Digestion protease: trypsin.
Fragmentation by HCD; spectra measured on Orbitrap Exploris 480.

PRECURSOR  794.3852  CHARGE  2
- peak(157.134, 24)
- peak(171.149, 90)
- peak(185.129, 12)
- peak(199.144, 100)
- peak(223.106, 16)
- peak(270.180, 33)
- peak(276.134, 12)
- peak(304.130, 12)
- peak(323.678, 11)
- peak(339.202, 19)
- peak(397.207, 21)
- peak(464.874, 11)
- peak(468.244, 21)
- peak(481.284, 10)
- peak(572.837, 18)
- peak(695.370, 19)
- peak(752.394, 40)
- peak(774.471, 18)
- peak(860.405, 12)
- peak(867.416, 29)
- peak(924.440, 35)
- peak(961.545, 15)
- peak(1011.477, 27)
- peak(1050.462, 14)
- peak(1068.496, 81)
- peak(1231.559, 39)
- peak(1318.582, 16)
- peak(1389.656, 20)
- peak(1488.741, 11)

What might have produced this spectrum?
VVASYGSGN(deam)GGGLASYK
Reliability: 99%

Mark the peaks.
397.207 [y3], 468.244 [y4], 695.370 [y7], 752.394 [y8], 867.416 [y9], 924.440 [y10], 1011.477 [y11], 1068.496 [y12], 1231.559 [y13], 1318.582 [y14], 199.144 [b2], 270.180 [b3], 339.202 [b4-H2O], 171.149 [a2], 157.134 [LA-CO internal], 185.129 [LA internal]